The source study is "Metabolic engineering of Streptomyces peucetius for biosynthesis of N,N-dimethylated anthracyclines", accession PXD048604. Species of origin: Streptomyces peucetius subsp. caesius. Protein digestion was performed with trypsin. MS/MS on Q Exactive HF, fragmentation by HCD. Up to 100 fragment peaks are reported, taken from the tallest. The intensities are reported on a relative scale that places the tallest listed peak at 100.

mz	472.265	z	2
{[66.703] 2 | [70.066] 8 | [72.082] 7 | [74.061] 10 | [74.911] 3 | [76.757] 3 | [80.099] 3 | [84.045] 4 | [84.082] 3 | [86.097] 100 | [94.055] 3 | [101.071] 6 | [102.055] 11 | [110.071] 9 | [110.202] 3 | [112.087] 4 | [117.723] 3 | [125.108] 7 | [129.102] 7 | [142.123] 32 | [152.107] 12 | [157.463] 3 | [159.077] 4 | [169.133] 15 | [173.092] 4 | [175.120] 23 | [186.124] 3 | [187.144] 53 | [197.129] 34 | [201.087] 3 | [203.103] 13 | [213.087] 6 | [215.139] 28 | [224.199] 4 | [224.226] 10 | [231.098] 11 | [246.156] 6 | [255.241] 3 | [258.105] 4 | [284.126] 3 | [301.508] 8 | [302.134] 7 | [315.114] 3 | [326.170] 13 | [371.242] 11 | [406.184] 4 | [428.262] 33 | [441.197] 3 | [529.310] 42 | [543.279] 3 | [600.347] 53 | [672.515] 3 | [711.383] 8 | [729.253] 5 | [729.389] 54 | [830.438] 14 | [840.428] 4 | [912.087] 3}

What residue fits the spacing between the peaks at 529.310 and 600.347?
Gap: 71.037 | Match: alanine (A) | Residue mass: 71.037

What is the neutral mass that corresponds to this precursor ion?
That works out to 942.515 Da: (m/z − 1.00728) × 2.

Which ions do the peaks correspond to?
mz,ion
175.120,y(1)
371.242,y(3)
428.262,y(4)
529.310,y(5)
600.347,y(6)
729.389,y(7)
830.438,y(8)
215.139,b(2)
711.383,y(7)-H2O
197.129,b(2)-H2O
326.170,b(3)-H2O
187.144,a(2)
159.077,int. TG
173.092,int. AT
201.087,int. EA
203.103,int. TE-CO
213.087,int. TE-H2O
231.098,int. TE
284.126,int. TEA-H2O
302.134,int. TEA
70.066,imm(P)
72.082,imm(V)
74.061,imm(T)
84.045,imm(E-H2O)
86.097,imm(L/I)
102.055,imm(E)
112.087,imm(R-NH3)

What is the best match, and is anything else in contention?
1. LTEATGPVR [0.99]

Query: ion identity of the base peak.
The signal at m/z 86.097 corresponds to imm(L/I), namely the immonium ion of leucine or isoleucine.

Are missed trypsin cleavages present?
Zero missed sites.